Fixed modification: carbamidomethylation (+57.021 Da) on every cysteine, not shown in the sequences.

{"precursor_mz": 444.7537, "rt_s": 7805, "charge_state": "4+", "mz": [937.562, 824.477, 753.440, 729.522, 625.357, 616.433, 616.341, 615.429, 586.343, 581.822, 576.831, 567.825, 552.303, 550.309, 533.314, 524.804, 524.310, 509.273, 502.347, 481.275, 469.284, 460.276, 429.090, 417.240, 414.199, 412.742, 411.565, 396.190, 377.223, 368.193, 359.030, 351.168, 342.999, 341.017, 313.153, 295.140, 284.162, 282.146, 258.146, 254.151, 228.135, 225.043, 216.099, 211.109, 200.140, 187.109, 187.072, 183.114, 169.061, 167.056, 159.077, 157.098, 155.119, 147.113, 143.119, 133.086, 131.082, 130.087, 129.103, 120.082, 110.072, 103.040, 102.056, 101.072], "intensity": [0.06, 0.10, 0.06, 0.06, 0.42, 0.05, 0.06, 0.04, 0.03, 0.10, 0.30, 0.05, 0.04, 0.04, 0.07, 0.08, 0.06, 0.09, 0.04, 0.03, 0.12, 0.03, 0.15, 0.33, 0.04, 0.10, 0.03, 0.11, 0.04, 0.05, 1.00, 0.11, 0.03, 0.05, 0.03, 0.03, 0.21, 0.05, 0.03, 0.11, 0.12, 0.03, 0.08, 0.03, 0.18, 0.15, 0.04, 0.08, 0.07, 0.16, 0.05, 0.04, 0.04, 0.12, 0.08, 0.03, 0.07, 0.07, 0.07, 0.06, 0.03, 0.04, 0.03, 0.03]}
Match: EGLNLPSQLAHRLAEK
P(correct): 0.99
Mods: none; Precursor error: +9.4 ppm; Explained intensity: 50%; Cleavages seen: 10 of 15; From protein: Replication factor C subunit 3 (RFC3, P40938); Location: 203-218; Taxon: Homo sapiens; Order not shown by the fragments: E1-G2, L3-N4, H11-R12, L13-E15
Ions assigned:
* 147.113 = y(1)
* 460.276 = y(4)
* 753.440 = y(6)
* 377.223 = y(6)^2
* 824.477 = y(7)
* 412.742 = y(7)^2
* 937.562 = y(8)
* 469.284 = y(8)^2
* 533.314 = y(9)^2
* 576.831 = y(10)^2
* 625.357 = y(11)^2
* 417.240 = y(11)^3
* 187.072 = b(2)
* 414.199 = b(4)
* 129.103 = y(1)-18
* 130.087 = y(1)-17
* 258.146 = y(2)-18
* 524.310 = y(9)-18^2
* 524.804 = y(9)-17^2
* 567.825 = y(10)-18^2
* 169.061 = b(2)-18
* 282.146 = b(3)-18
* 396.190 = b(4)-18
* 509.273 = b(5)-18
* 102.056 = a(1)
* 159.077 = a(2)
* 200.140 = int(LN-28)
* 216.099 = int(SQ)
* 228.135 = int(LN)
* 295.140 = int(PSQ-18)
* 313.153 = int(PSQ)
* 101.072 = Imm-Q
* 110.072 = Imm-H

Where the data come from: Derived from Homo sapiens. The sample: method: Q Exactive, LC-MS/MS. For digestion, trypsin was used. Fragmentation technique: HCD.